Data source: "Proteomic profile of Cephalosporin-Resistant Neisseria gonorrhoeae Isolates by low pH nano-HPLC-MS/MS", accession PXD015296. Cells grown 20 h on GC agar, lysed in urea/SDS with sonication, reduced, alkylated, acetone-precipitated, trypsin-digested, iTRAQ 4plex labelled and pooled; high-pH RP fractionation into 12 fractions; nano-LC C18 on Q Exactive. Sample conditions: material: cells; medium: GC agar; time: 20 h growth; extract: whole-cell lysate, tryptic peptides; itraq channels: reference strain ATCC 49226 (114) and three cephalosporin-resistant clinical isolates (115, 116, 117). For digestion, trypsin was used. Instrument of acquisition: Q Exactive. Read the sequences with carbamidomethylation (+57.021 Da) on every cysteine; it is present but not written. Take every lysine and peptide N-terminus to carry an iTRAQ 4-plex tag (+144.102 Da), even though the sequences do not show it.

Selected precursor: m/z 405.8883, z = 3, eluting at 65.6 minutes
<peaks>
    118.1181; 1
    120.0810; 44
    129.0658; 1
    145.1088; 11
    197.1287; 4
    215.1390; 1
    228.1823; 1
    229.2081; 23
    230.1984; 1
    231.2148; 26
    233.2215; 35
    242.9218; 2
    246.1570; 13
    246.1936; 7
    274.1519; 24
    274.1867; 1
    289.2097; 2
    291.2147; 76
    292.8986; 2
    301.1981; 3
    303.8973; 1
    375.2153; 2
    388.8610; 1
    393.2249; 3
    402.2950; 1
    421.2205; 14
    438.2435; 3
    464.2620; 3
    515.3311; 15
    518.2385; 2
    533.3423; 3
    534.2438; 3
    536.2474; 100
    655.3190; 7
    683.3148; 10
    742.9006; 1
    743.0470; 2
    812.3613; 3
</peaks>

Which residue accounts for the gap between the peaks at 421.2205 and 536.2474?
The gap is 115.0269, which matches aspartate (D), residue mass 115.0269.

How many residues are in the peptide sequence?
7 amino acid residues.

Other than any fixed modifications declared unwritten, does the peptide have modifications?
Nope.

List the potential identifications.
EFDFEIK
Confidence: 0.99

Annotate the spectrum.
120.0810 = F immonium, 145.1088 = cleaved tag, 246.1570 = a1, 274.1519 = b1, 274.1867 = y1-17, 291.2147 = y1, 393.2249 = a2, 421.2205 = b2, 515.3311 = y3-18, 518.2385 = b3-18, 533.3423 = y3, 536.2474 = b3, 655.3190 = a4, 683.3148 = b4, 812.3613 = b5

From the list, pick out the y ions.
y1 and y3.

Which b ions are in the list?
b1, b2, b3, b4 and b5.